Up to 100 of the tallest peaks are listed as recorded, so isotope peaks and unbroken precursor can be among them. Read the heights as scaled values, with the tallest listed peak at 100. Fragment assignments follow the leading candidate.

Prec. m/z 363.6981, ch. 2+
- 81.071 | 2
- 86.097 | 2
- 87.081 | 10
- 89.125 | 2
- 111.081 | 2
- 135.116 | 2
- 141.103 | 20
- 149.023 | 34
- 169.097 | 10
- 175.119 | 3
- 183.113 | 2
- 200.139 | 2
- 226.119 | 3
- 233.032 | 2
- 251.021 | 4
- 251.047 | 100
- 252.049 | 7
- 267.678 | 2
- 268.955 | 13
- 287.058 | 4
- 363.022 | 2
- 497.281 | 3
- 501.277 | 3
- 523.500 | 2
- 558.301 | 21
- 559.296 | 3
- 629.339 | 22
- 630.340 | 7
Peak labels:
141.10 a2
169.10 b2
175.12 y1
226.12 b3
501.28 y5
558.30 y6
629.34 y7
630.34 y7 isotope
Rank 1: PAGPTGAR
Posterior probability: 98%
Formula: C30H51N11O10; Calculated monoisotopic mass: 725.3820 Da; Error: -0.5 ppm; Intensity explained: 31%; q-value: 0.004; Specificity: one end was not made by the enzyme; Order not fixed by the main ion series: P4-A7

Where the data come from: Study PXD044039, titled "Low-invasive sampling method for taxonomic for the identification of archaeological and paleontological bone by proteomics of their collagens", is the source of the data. Conditions of this sample: material: bone. Digestion: trypsin. Spectra were acquired on Q Exactive Plus.